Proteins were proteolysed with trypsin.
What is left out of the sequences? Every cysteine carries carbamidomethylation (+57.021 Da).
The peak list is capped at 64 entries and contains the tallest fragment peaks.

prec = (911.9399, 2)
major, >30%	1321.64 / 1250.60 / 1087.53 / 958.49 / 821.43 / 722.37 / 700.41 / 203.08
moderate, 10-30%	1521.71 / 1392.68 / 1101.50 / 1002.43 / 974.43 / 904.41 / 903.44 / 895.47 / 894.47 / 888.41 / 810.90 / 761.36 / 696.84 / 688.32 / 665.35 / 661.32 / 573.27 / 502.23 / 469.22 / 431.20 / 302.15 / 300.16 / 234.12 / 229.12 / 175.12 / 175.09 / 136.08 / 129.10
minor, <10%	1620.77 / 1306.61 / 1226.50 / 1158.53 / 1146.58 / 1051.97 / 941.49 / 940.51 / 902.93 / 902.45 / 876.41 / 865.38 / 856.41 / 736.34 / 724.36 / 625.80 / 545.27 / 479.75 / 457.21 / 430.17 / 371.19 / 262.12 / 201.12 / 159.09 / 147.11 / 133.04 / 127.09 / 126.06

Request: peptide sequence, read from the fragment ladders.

Precursor: m/z 911.9399; charge: 2+; neutral mass: 1821.865 Da.

With water plus a proton (19.018) as the starting point, the y ladder from the C-terminus reads:
y1 175.12: +156.10 = R
y3 469.22: +294.10 = a gap, perhaps F + M(+15.99), or M + Y
y5 665.35: +196.13 = a gap, perhaps P + V
y6 722.37: +57.02 = G
y7 821.43: +99.06 = V
y8 958.49: +137.06 = H
y9 1087.53: +129.04 = E
y10 1250.60: +163.07 = Y
y11 1321.64: +71.04 = A
y12 1392.68: +71.04 = A
y13 1521.71: +129.03 = E
From the final y ion to the full peptide (MH+): 301.16 = a gap (residues unknown)

b ions read from the N-terminal end; the starting point is a proton (1.007):
b2 203.08: +202.07 = a gap, perhaps A + M, or D + S
b3 302.15: +99.07 = V
b4 431.20: +129.05 = E
b5 502.23: +71.03 = A
b6 573.27: +71.04 = A
b7 736.34: +163.07 = Y
b8 865.38: +129.04 = E
b9 1002.43: +137.05 = H
b10 1101.50: +99.07 = V
b11 1158.53: +57.03 = G

The steps fix {202.07}VEAAYEHVG{196.13}{294.10}R, where a mass stands for residues that they leave open.

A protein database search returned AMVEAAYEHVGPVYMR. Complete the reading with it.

202.07 Da is AM, whose residues add up to 202.078.
196.13 Da is PV, whose residues add up to 196.121.
294.10 Da is YM, whose residues add up to 294.104.
The peptide's calculated mass is 1821.854 Da.

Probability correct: 0.90
Peak annotations:
mz,ion
136.08,immonium Y
175.09,a2
175.12,y1
201.12,int. VE-CO
203.08,b2
229.12,int. VE
300.16,int. VEA
302.15,b3
371.19,int. VEAA
430.17,int. YEH
431.20,b4
469.22,y3
479.75,y8(2+)
502.23,b5
545.27,a6
573.27,b6
625.80,y10(2+)
661.32,y11(2+)
665.35,y5
696.84,y12(2+)
722.37,y6
736.34,b7
761.36,y13(2+)
810.90,y14(2+)
821.43,y7
865.38,b8
876.41,y15(2+)
902.93,precursor-H2O(2+)
958.49,y8
974.43,a9
1002.43,b9
1087.53,y9
1101.50,b10
1158.53,b11
1250.60,y10
1321.64,y11
1392.68,y12
1521.71,y13